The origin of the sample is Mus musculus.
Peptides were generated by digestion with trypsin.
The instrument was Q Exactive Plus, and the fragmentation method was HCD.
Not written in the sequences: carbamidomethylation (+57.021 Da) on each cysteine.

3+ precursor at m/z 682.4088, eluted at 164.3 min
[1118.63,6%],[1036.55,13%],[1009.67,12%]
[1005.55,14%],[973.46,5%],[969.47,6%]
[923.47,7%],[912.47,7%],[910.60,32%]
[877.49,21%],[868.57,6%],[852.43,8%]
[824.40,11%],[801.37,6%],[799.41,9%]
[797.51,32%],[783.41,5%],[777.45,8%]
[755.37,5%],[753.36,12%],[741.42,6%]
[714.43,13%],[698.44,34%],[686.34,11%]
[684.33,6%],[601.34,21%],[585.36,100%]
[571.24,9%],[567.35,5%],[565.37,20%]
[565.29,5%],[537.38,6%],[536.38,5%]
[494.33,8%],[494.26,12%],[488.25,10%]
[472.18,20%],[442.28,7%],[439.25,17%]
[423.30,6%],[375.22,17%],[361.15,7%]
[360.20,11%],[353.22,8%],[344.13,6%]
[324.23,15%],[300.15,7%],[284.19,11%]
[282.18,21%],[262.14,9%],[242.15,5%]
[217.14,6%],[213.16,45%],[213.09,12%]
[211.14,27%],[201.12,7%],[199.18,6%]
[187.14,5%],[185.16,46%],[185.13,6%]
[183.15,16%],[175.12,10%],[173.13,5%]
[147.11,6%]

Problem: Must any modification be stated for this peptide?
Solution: The answer is no.

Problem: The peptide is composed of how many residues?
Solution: Number of residues: 19.

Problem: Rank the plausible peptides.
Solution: LVAPLAPDMQVLVIPLLDK [high]

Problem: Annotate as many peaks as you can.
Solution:
147.11: y1+
183.15: internal PL-CO
185.13: internal LA
185.16: a2+
211.14: internal PL
213.09: internal PD
213.16: b2+
262.14: y2+
282.18: internal APL
284.19: b3+
324.23: internal IPL
344.13: internal PDM
353.22: internal APLA
375.22: y3+
423.30: internal LVIP
439.25: internal PLLD
472.18: internal PDMQ
494.26: internal PLAPD
494.33: b5+
537.38: a6+
565.37: b6+
567.35: y5-H2O+
585.36: y5+
698.44: y6+
777.45: b8+
797.51: y7+
910.60: y8+
1009.67: y9+
1036.55: b10+

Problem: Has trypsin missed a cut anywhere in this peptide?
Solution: None were missed.

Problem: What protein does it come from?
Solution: cGMP-dependent 3',5'-cyclic phosphodiesterase (Pde2a, Q922S4), residues 133 to 151 (not unique: other genes encoding it, 1).

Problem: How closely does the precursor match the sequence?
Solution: The calculated value is m/z 682.4075, and the resulting error is +1.9 ppm.

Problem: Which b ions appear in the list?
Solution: b2, b3, b5, b6, b8 and b10.